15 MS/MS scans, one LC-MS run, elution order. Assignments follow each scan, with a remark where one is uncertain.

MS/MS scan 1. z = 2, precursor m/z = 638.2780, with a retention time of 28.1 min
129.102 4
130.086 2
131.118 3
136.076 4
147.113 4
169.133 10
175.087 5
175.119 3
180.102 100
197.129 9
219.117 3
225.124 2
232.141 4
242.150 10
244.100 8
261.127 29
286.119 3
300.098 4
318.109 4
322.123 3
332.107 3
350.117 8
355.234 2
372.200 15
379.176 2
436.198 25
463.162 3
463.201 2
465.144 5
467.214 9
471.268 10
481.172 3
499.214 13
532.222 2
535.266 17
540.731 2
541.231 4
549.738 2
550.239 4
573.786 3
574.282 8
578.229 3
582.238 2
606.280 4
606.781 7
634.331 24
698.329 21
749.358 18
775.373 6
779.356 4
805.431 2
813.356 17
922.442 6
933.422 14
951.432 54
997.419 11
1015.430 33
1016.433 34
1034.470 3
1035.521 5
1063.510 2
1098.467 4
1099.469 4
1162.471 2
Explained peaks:
175.119: y1
232.141: y2
379.176: y3
436.198: y4
535.266: y5
698.329: y6
813.356: y7
1162.471: y9
463.201: b3
578.229: b4
372.200: y4-CH4SO
471.268: y5-CH4SO
634.331: y6-CH4SO
749.358: y7-CH4SO
1098.467: y9-CH4SO
606.280: precursor-CH4SO++
136.076: imm Y
1099.469: y9-CH4SO 13C
Candidate: IMW[Dioxidation]DYVGM[Oxidation]GR
Confidence: medium
Next best: IM[Dioxidation]WDYVGM[Oxidation]GR - very low
The site of the modification is ambiguous.

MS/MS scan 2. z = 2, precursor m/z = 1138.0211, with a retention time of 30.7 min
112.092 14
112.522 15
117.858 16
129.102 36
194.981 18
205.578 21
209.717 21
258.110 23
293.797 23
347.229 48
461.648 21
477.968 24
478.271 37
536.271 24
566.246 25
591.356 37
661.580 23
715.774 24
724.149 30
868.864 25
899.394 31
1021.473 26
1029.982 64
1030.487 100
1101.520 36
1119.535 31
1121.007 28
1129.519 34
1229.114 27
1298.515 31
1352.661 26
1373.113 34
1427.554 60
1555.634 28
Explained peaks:
347.229: y3
478.271: y4
591.356: y5
1029.982: y17++
1298.515: b11
1427.554: b12
1555.634: b13
899.394: b15++
129.102: y1-H2O
1021.473: y17-NH3++
1129.519: precursor-NH3++
1030.487: y17++ 13C
Candidate: TN[Deamidated]SESDREYTNEKELMSLK
Confidence: low
Next best: TNSESDREYTN[Deamidated]EKELMSLK - very low
The site of the modification is ambiguous.

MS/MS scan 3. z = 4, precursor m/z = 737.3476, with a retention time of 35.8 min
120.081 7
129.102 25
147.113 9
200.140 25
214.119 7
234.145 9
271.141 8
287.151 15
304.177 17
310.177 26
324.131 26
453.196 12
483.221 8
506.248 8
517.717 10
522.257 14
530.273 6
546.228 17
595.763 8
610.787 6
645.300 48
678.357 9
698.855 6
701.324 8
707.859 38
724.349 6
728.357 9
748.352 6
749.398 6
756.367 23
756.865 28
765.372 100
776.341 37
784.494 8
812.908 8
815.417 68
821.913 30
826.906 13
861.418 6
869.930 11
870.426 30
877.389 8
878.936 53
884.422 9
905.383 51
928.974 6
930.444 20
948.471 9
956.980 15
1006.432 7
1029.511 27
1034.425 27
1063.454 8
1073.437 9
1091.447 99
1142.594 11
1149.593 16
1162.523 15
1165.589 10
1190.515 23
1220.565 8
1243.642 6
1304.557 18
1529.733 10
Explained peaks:
147.113: y1
310.177: y2
522.257: y4
678.357: y5
815.417: y6
930.444: y7
1029.511: y8
1142.594: y9
1243.642: y10
707.859: y12++
1529.733: y13
765.372: y13++
821.913: y14++
878.936: y15++
956.980: y17++
724.349: y19+++
304.177: b2
530.273: b4
645.300: b5
776.341: b6
905.383: b7
453.196: b7++
1034.425: b8
517.717: b8++
1091.447: b9
546.228: b9++
1190.515: b10
595.763: b10++
1304.557: b11
129.102: y1-H2O
698.855: y12-H2O++
756.367: y13-H2O++
756.865: y13-NH3++
812.908: y14-H2O++
869.930: y15-H2O++
870.426: y15-NH3++
948.471: y17-NH3++
287.151: b2-NH3
1073.437: b9-H2O
877.389: a7
1006.432: a8
1063.454: a9
1162.523: a10
214.119: int(VN)
271.141: int(GVN)
506.248: int(DHRP)
120.081: imm F
Candidate: FRPEDMEEGVNIN[Deamidated]GNTIVDHRPDYK
Confidence: high
Next best: none found

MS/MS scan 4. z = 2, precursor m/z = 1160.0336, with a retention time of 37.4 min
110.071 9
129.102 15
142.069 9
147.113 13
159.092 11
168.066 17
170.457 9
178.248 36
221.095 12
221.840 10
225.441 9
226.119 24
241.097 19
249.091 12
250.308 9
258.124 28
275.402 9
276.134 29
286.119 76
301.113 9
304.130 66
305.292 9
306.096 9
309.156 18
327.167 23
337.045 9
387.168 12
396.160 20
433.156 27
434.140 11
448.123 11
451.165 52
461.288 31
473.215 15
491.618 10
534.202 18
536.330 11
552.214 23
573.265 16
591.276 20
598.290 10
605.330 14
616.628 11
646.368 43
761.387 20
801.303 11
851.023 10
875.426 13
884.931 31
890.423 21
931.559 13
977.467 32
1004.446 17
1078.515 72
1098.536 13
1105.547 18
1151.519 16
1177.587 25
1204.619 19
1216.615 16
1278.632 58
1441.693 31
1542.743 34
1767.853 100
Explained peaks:
147.113: y1
461.288: y3
646.368: y5
761.387: y6
977.467: y8
1078.515: y9
1177.587: y10
1278.632: y11
1441.693: y12
1542.743: y13
1767.853: y15
304.130: b2
451.165: b3
552.214: b4
129.102: y1-H2O
875.426: y15-H2O++
286.119: b2-H2O
387.168: b3-CH4SO
433.156: b3-H2O
434.140: b3-NH3
534.202: b4-H2O
276.134: a2
1151.519: precursor-NH3++
221.095: int(M[Oxidation]T-CO)
226.119: int(PQ)
249.091: int(M[Oxidation]T)
301.113: int(DGQ)
309.156: int(TPQ-H2O)
327.167: int(TPQ)
396.160: int(FM[Oxidation]T)
591.276: int(PQTYT)
159.092: imm W
Candidate: [Acetyl]-NFM[Oxidation]TPQTYTVTSEDGQWKK
Confidence: fairly high
Next best: none found

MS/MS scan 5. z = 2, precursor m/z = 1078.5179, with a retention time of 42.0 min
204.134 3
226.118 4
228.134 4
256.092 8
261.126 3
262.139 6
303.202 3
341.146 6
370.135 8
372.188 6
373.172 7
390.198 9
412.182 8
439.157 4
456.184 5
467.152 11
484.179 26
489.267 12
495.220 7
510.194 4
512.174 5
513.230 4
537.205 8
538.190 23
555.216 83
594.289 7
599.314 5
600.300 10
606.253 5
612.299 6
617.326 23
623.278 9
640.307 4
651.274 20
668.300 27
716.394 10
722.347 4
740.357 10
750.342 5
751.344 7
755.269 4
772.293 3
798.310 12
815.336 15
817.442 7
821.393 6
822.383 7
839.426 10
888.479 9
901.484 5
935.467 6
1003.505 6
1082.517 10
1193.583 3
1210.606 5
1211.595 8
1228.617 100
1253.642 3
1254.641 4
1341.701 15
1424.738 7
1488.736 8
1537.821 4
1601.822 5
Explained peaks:
262.139: y2
390.198: y3
489.267: y4
617.326: y5
716.394: y6
817.442: y7
888.479: y8
1003.505: y9
1228.617: y11
1341.701: y12
1488.736: y13
1601.822: y14
256.092: b2
370.135: b3
484.179: b4
555.216: b5
668.300: b6
815.336: b7
372.188: y3-H2O
373.172: y3-NH3
599.314: y5-H2O
600.300: y5-NH3
1210.606: y11-H2O
1211.595: y11-NH3
1424.738: y13-CH4SO
1537.821: y14-CH4SO
467.152: b4-NH3
537.205: b5-H2O
538.190: b5-NH3
651.274: b6-NH3
798.310: b7-NH3
456.184: a4
640.307: a6
226.118: int(PQ)
228.134: int(VQ)
261.126: int(LM[Oxidation])
341.146: int(PQD)
412.182: int(PQDA)
513.230: int(PQDAT)
612.299: int(PQDATV)
Candidate: [Delta:H(2)C(2)]-NDNNALM[Oxidation]IPQDATVQVQDK
Confidence: medium
Next best: none found

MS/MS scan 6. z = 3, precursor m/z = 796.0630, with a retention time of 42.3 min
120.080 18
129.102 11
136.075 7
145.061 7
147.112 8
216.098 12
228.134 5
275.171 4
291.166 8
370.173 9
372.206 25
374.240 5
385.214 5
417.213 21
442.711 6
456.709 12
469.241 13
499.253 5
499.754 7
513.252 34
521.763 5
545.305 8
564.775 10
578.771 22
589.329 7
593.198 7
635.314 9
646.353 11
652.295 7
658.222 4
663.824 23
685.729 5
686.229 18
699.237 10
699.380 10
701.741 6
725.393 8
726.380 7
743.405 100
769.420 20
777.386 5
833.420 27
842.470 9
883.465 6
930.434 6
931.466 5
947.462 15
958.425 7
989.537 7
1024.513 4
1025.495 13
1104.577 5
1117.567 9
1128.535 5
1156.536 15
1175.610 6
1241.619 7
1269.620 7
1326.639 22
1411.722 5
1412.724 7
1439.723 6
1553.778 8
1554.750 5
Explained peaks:
147.112: y1
291.166: y3
589.329: y6
833.420: y8
417.213: y8++
947.462: y9
1117.567: y11
652.295: b5
456.709: b7++
1025.495: b8
513.252: b8++
1156.536: b9
578.771: b9++
1269.620: b10
635.314: b10++
1326.639: b11
663.824: b11++
1439.723: b12
1553.778: b13
777.386: b13++
129.102: y1-H2O
769.420: y8-CH4SO
385.214: y8-CH4SO++
883.465: y9-CH4SO
930.434: y9-NH3
1128.535: a9
1241.619: a10
1411.722: a12
145.061: int(SG)
228.134: int(IN)
120.080: imm F
136.075: imm Y
1412.724: a12 13C
Candidate: FN[Ammonia-loss]NHRPYLMLGINPM[Oxidation]ANLSGK
Confidence: very low
Next best: FNN[Ammonia-loss]HRPYLMLGINPM[Oxidation]ANLSGK - very low
The site of the modification is ambiguous.

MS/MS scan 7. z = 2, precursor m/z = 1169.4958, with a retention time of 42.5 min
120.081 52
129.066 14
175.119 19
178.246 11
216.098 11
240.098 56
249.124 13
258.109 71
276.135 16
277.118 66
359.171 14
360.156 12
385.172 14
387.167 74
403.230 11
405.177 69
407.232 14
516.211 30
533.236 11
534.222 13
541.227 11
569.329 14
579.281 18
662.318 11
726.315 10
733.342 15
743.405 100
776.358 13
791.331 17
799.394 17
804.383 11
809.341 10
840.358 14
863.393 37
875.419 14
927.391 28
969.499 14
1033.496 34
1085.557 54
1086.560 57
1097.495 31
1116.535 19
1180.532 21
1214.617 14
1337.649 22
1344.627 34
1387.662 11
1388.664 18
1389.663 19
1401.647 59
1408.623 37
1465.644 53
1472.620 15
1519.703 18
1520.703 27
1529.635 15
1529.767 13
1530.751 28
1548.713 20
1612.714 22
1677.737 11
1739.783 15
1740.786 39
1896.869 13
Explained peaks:
726.315: y6
840.358: y7
927.391: y8
1097.495: y10
1472.620: y13
1529.635: y14
258.109: b2
405.177: b3
534.222: b4
809.341: b6
1180.532: y11-CH4SO
1408.623: y13-CH4SO
1465.644: y14-CH4SO
1612.714: y15-CH4SO
240.098: b2-H2O
387.167: b3-H2O
516.211: b4-H2O
791.331: b6-H2O
533.236: int(QFEQ)
120.081: imm F
Candidate: EQFEQFGPMM[Oxidation]GLSNMGDM[Dioxidation]IK
Confidence: very low
Next best: EQFEQFGPMM[Oxidation]GLSNM[Dioxidation]GDMIK - very low; EQFEQFGPM[Oxidation]MGLSNM[Dioxidation]GDMIK - very low
The site of the modification is ambiguous.

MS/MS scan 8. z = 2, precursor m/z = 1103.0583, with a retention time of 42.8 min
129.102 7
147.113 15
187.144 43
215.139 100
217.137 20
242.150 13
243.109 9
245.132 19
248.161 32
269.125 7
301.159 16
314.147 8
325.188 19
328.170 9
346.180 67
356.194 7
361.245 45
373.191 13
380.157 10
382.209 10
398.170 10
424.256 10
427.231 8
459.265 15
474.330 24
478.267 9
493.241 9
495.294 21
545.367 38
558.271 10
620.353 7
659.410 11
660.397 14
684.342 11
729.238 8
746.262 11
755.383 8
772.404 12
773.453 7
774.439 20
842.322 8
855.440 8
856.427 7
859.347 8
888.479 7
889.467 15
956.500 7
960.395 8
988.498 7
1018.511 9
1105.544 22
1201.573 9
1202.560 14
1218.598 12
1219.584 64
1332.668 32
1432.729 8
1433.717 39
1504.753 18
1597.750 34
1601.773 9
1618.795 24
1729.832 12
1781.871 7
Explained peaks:
147.113: y1
248.161: y2
361.245: y3
474.330: y4
545.367: y5
660.397: y6
774.439: y7
889.467: y8
1018.511: y9
1105.544: y10
1219.584: y11
1332.668: y12
1433.717: y13
1504.753: y14
1618.795: y15
215.139: b2
346.180: b3
459.265: b4
772.404: b7
129.102: y1-H2O
1201.573: y11-H2O
1202.560: y11-NH3
1601.773: y15-NH3
1729.832: y16-NH3
328.170: b3-H2O
684.342: b6-NH3
755.383: b7-NH3
855.440: b8-H2O
856.427: b8-NH3
187.144: a2
217.137: int(LM-CO)
242.150: int(LQ)
243.109: int(QN)
245.132: int(LM)
314.147: int(QNA)
356.194: int(LQN)
373.191: int(MLQ)
427.231: int(LQNA)
Candidate: TLMLQNATINSEDNN[Deamidated]AILTK
Confidence: medium
Next best: TLMLQNATINSEDN[Deamidated]NAILTK - very low
The site of the modification is ambiguous.

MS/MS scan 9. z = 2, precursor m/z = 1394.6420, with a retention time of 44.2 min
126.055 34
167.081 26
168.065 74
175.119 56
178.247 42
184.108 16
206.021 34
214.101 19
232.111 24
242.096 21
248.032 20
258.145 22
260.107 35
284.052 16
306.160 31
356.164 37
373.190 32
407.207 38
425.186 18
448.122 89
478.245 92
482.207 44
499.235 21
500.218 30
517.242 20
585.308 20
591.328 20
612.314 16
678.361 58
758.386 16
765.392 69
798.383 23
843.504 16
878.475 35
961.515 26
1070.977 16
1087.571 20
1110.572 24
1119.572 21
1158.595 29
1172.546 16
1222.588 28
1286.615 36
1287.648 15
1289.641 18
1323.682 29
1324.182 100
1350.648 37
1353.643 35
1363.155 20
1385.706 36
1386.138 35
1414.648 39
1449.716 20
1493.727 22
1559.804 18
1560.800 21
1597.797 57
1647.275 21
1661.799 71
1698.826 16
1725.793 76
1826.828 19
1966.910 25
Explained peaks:
175.119: y1
306.160: y2
407.207: y3
478.245: y4
591.328: y5
678.361: y6
765.392: y7
878.475: y8
1172.546: y10
1414.648: y12
1725.793: y15
1826.828: y16
260.107: b2
373.190: b3
517.242: b5
758.386: b7
1966.910: y18-CH4SO
1070.977: y19-H2O++
242.096: b2-H2O
356.164: b3-NH3
499.235: b5-H2O
500.218: b5-NH3
612.314: b6-H2O
798.383: b8-NH3
232.111: a2
1386.138: precursor-NH3++
258.145: int(LSG)
Candidate: QMLSGIQGM[Oxidation]TPDVQNM[Dioxidation]MLSSIATMR
Confidence: very low
Next best: QMLSGIQGM[Oxidation]TPDVQNM[Dioxidation]MLSSLATMR - very low; QMLSGIQGM[Oxidation]TPDVQNMM[Dioxidation]LSSIATMR - very low

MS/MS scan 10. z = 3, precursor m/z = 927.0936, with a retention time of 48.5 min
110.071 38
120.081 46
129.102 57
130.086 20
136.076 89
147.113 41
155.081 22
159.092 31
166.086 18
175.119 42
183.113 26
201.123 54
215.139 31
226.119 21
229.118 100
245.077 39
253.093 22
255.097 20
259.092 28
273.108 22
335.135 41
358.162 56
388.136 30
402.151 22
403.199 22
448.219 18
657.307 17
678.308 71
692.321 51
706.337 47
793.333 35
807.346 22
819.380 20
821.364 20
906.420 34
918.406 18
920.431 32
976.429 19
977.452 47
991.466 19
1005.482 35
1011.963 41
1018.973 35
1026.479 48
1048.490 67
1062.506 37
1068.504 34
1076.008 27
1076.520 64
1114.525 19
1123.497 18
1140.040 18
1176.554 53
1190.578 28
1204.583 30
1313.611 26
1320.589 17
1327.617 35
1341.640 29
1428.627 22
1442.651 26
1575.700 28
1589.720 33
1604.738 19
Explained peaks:
175.119: y1
678.308: y6
793.333: y7
906.420: y8
977.452: y9
1048.490: y10
1176.554: y11
1313.611: y12
657.307: y12++
1428.627: y13
1575.700: y14
1011.963: y18++
1068.504: y19++
1140.040: y20++
229.118: b2
358.162: b3
1204.583: b10
201.123: a2
245.077: int(DE)
253.093: int(DH)
255.097: int(EE[Methyl]-H2O)
273.108: int(EE[Methyl])
335.135: int(GNY)
388.136: int(DEE[Methyl])
448.219: int(LGNY)
110.071: imm H
120.081: imm F
136.076: imm Y
Candidate: LDEE[Methyl]E[Methyl]LGNYLFDHQAALDSEGTER
Confidence: fairly high
Next best: none found

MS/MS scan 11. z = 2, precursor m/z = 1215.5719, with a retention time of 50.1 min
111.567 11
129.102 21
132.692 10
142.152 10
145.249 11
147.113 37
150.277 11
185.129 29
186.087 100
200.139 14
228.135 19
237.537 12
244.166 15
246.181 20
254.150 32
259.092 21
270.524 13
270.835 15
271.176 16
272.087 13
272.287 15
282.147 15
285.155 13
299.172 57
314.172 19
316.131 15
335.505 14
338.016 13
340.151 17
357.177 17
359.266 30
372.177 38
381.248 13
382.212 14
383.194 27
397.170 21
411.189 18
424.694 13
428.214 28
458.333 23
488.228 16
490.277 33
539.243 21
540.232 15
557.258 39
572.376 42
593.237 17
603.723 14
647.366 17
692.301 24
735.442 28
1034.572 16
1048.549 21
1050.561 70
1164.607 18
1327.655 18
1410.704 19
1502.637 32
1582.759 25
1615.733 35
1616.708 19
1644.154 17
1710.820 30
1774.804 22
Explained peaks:
147.113: y1
246.181: y2
359.266: y3
458.333: y4
572.376: y5
735.442: y6
1050.561: y8
1164.607: y9
1774.804: y15
186.087: b2
299.172: b3
428.214: b4
557.258: b5
129.102: y1-H2O
1410.704: y11-CH4SO
1582.759: y13-CH4SO
1710.820: y15-CH4SO
282.147: b3-NH3
411.189: b4-NH3
539.243: b5-H2O
540.232: b5-NH3
271.176: a3
200.139: int(NI-CO)
228.135: int(NI)
259.092: int(EE)
285.155: int(VGAG)
316.131: int(PW[Dioxidation])
357.177: int(NIE)
372.177: int(IEE)
593.237: int(YNPW[Dioxidation])
692.301: int(PW[Dioxidation]YNV)
Candidate: ANIEEVGAGDM[Oxidation]YNPW[Dioxidation]YNVLVK
Confidence: fairly high
Next best: none found

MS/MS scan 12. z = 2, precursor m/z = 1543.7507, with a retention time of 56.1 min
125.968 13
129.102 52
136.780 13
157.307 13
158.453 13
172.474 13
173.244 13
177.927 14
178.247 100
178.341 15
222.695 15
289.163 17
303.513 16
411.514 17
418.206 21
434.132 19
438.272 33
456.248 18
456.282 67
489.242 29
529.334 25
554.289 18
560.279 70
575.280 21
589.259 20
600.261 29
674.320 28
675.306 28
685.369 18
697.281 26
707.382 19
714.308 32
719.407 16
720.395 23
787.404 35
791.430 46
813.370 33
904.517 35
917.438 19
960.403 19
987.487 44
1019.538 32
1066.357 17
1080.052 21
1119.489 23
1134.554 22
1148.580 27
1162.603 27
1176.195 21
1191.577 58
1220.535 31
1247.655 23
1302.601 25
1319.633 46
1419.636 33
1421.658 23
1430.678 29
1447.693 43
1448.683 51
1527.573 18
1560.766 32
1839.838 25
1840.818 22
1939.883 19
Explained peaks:
600.261: y5
714.308: y6
813.370: y7
1119.489: y9
1220.535: y10
1419.636: y12
1839.838: y16
456.282: b4
720.395: b6
791.430: b7
904.517: b8
1019.538: b9
1148.580: b10
1247.655: b11
697.281: y6-NH3
438.272: b4-H2O
Candidate: VDKLTYALDEVGYSIAQTYE[Methyl]VNHTE[Methyl]EA
Confidence: low
Next best: VDKLTYALDEVGYSIAQTYE[Methyl]VNHTEE[Methyl]A - low
The site of the modification is ambiguous.

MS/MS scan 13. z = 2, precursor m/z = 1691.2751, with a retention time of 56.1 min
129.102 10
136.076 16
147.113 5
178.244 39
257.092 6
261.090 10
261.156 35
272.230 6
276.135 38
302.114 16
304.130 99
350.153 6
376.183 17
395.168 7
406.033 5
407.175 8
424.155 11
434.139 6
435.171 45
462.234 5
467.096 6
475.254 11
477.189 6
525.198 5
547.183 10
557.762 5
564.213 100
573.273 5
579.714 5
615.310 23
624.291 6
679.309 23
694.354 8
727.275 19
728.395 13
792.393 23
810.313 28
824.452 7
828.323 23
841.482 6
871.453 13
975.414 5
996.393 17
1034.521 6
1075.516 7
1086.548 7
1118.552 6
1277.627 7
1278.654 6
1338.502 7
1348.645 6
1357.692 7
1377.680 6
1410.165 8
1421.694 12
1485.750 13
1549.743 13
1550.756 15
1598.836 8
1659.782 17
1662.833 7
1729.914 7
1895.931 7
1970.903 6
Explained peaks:
147.113: y1
261.156: y2
376.183: y3
475.254: y4
679.309: y6
792.393: y7
1034.521: y9
1421.694: y13
1549.743: y15
1662.833: y16
304.130: b2
435.171: b3
564.213: b4
727.275: b5
828.323: b6
129.102: y1-H2O
615.310: y6-CH4SO
728.395: y7-CH4SO
841.482: y8-CH4SO
1357.692: y13-CH4SO
1485.750: y15-CH4SO
1598.836: y16-CH4SO
1118.552: y22-NH3++
547.183: b4-NH3
810.313: b6-H2O
996.393: b7-H2O
276.135: a2
407.175: a3
261.090: int(ME)
302.114: int(WD)
424.155: int(YME)
525.198: int(MEYT)
136.076: imm Y
1550.756: y15 13C
Candidate: [Delta:H(2)C(2)]-NYMEYTWDGSTLTMLGAGSKDEILGM[Oxidation]VDNK
Confidence: fairly high
Next best: none found

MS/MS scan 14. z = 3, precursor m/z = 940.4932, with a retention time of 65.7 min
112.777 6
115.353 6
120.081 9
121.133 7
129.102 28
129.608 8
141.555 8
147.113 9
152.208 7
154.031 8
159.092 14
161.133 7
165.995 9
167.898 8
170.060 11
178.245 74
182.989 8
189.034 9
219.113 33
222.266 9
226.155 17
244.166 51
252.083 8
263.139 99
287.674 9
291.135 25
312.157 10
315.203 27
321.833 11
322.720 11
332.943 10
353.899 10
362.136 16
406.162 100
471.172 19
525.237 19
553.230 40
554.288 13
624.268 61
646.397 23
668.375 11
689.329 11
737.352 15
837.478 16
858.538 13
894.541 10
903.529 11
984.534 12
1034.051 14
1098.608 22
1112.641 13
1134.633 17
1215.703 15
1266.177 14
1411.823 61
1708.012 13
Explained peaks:
147.113: y1
244.166: y2
315.203: y3
646.397: y6
858.538: y8
1215.703: y11
1411.823: y13
1098.608: y19++
291.135: b2
406.162: b3
553.230: b4
624.268: b5
737.352: b6
129.102: y1-H2O
226.155: y2-H2O
263.139: a2
525.237: a4
219.113: int(FA)
312.157: int(PVD)
120.081: imm F
159.092: imm W
Candidate: [Delta:H(2)C(2)]-TYDFAIQNDWKPVDLEIVAFIAPK
Confidence: fairly high
Next best: none found

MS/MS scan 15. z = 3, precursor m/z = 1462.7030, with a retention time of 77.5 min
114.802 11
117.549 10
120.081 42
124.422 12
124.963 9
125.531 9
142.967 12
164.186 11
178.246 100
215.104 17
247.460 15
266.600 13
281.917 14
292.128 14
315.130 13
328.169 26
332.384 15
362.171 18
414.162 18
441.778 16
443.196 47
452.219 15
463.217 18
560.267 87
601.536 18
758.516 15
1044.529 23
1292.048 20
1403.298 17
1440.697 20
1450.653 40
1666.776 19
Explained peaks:
1450.653: y13
215.104: b2
362.171: b3
463.217: b4
560.267: b5
328.169: int(PMV)
414.162: int(PSND)
443.196: int(PMVD)
120.081: imm F
Candidate: VDFTPMVDMLMLLITFFMLC[Carbamidomethyl]TSLSKPSTMELTMPSNDK as its M+1 isotope
Confidence: low
Next best: none found

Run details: Source organism: Prevotella intermedia ATCC 25611 = DSM 20706. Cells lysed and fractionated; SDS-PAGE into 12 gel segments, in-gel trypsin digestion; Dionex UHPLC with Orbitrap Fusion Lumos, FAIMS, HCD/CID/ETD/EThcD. Sample details: strain: ATCC 25611. Digestion: trypsin. The spectra were recorded on Orbitrap Fusion Lumos.